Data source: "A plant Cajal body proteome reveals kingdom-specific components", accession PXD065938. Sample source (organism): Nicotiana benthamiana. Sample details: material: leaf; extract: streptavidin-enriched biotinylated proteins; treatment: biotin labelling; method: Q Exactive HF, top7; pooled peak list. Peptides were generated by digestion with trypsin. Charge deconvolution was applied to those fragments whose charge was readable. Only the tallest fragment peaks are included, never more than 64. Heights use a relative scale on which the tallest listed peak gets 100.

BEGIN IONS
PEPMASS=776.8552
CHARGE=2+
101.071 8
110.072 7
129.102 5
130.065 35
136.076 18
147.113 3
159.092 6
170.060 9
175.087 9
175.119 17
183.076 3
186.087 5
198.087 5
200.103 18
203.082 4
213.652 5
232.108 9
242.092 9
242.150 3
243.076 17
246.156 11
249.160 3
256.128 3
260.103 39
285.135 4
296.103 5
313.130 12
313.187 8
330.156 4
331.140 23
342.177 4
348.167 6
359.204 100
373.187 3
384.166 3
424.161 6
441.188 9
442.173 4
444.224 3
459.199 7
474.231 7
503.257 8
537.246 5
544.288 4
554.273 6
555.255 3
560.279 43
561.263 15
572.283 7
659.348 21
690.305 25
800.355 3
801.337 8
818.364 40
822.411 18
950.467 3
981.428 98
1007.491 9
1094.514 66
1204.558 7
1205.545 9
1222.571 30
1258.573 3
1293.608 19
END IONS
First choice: GW(+15.99)AQLYQESDPSR [leaning]
What each peak is: immonium Q = 101.071, immonium Y = 136.076, immonium W = 159.092, y1 = 175.119, internal AQ = 200.103, a2 = 232.108, b2-H2O = 242.092, internal QL = 242.150, b2 = 260.103, b3-H2O = 313.130, internal AQL = 313.187, b3 = 331.140, y3-NH3 = 342.177, y3 = 359.204, b4-H2O = 441.188, b4-NH3 = 442.173, b4 = 459.199, y4 = 474.231, a5 = 544.288, b5-H2O = 554.273, b5-NH3 = 555.255, y5 = 561.263, b5 = 572.283, y6 = 690.305, y7-H2O = 800.355, y7-NH3 = 801.337, y7 = 818.364, y8 = 981.428, y9 = 1094.514, y10-H2O = 1204.558, y10-NH3 = 1205.545, y10 = 1222.571, y11 = 1293.608